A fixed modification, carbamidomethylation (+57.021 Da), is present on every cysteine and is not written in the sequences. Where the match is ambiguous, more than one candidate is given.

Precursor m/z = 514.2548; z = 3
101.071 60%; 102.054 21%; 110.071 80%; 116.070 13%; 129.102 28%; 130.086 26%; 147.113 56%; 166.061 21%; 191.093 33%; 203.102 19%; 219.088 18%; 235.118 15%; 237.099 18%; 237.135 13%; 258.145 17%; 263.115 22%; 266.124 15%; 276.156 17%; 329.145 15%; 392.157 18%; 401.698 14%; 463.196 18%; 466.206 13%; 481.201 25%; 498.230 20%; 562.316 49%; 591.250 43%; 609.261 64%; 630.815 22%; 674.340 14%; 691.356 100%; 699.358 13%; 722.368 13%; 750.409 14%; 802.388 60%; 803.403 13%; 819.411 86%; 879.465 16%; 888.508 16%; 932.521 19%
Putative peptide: [+42.0106]-THEAQIQEMRQK - secure
PTMs: acetylation on the N-terminus
Calculated mass: 1539.7464 Da
Mass error: -2.5 ppm
Intensity explained: 76%
Cleavages seen: 8 of 11
Ions assigned: 101.071 immonium Q, 102.054 immonium E, 110.071 immonium H, 116.070 a1, 129.102 y1-H2O, 130.086 y1-NH3, 147.113 y1, 258.145 y2-NH3, 263.115 b2-H2O, 329.145 internal EAQ, 392.157 b3-H2O, 401.698 y6-NH3++, 463.196 b4-H2O, 466.206 internal HEAQ, 481.201 b4, 562.316 y4, 591.250 b5-H2O, 609.261 b5, 630.815 y10++, 674.340 y5-NH3, 691.356 y5, 699.358 y11++, 802.388 y6-NH3, 819.411 y6

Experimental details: Species sampled: Homo sapiens. The proteins had been digested by trypsin. MS/MS fragmentation: HCD.